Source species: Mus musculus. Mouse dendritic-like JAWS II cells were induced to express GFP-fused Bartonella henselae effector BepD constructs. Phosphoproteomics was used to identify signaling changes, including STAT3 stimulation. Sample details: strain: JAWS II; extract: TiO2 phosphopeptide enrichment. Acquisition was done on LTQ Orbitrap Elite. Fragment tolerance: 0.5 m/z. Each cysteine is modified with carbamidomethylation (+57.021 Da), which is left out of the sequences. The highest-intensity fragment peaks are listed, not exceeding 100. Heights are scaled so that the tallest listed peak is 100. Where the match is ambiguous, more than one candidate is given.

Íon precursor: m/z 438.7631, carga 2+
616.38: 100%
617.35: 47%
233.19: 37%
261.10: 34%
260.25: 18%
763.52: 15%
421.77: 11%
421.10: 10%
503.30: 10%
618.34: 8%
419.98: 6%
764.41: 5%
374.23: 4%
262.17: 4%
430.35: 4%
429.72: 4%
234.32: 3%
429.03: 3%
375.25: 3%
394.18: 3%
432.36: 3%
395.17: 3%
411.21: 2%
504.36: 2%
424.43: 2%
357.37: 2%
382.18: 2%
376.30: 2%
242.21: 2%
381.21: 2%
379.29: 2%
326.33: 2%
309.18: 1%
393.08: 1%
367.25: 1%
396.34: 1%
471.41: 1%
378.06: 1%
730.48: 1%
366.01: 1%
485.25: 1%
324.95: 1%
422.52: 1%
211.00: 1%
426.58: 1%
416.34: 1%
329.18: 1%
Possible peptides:
* IFLQDIK	90%
Precursor mass error: -0.0 ppm
Matched intensity: 62%
Bond coverage: 5 of 6
Peak assignments: y_2 = 260.25; y_3 = 375.25; y_4 = 503.30; y_5 = 616.38; y_6 = 763.52; b_2 = 261.10; b_3 = 374.23; a_2 = 233.19; y_4 M+1 = 504.36; y_6 M+1 = 764.41